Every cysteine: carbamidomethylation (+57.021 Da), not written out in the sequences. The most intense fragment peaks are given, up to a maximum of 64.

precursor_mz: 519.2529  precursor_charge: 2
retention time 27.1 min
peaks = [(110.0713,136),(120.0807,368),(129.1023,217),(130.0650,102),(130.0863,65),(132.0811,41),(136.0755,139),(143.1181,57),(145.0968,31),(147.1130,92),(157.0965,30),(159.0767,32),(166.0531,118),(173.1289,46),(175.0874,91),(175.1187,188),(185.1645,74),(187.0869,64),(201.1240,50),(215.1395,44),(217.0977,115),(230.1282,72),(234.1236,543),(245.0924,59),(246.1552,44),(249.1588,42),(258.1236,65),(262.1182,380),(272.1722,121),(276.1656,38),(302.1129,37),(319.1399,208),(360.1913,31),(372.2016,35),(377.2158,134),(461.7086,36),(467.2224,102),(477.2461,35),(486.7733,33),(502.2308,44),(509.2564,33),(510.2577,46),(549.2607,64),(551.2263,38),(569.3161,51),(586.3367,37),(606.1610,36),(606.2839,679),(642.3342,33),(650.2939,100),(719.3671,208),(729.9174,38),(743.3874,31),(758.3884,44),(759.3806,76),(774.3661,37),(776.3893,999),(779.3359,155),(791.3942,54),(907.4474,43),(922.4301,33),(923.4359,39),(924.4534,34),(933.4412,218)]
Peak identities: 120.0807 is imm. F, 175.1187 is y1, 234.1236 is a2, 245.0924 is b2-17, 262.1182 is b2, 276.1656 is y2, 302.1129 is b3-17, 319.1399 is b3, 360.1913 is y7^2, 377.2158 is y3, 549.2607 is y5, 606.2839 is y6, 719.3671 is y7, 776.3893 is y8
Ranking: {"NFGIGGDTTR": "99%"}
Modifications: none; Monoisotopic mass: 1036.4938 Da; Matched intensity: 54%; Cleavages seen: 7 of 9

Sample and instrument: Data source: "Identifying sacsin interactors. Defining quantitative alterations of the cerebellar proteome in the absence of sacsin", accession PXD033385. The study's record names Homo sapiens and Mus musculus. Sample conditions: strain: C57BL/6; material: cerebellum; genotype: Sacs knockout; extract: whole tissue lysate (8 M urea); method: Orbitrap Exploris 480. Proteins were proteolysed with trypsin. For these spectra the fragmentation method was HCD.